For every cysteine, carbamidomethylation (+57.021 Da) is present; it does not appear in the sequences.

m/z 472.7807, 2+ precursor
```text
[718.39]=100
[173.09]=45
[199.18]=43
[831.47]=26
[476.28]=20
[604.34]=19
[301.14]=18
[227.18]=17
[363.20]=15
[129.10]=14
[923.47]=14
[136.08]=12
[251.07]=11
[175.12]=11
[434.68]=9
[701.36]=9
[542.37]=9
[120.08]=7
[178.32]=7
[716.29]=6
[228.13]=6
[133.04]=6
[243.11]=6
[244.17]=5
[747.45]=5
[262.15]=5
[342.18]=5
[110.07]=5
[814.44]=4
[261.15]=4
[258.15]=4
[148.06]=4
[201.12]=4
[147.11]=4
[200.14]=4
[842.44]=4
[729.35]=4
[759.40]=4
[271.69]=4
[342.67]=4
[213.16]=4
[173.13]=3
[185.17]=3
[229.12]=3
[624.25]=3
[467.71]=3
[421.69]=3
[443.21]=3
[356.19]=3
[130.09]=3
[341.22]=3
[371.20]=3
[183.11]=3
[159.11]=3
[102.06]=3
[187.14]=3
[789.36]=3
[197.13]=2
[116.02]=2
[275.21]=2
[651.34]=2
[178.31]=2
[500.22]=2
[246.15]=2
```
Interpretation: ILNQLTSR [very high]
Elemental formula: C40H73N13O13
Precursor error: +1.9 ppm
Matched intensity: 51%
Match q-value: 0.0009
Protein's organism: Homo sapiens
Residues whose order the peaks leave open: none
Interpreted peaks: y1 at 175.12, a2 at 199.18, internal LN-CO at 200.14, b2 at 227.18, internal LN at 228.13, internal NQ at 243.11, y2 at 262.15, b3 at 341.22, internal LNQ at 356.19, y3 at 363.20, y4 at 476.28, y5 at 604.34, y6-NH3 at 701.36, y6 at 718.39, y7-NH3 at 814.44, y7 at 831.47

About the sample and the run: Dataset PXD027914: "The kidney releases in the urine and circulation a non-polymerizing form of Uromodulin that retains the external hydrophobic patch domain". Biological source: Homo sapiens. Protease used: trypsin. Ions fragmented via HCD.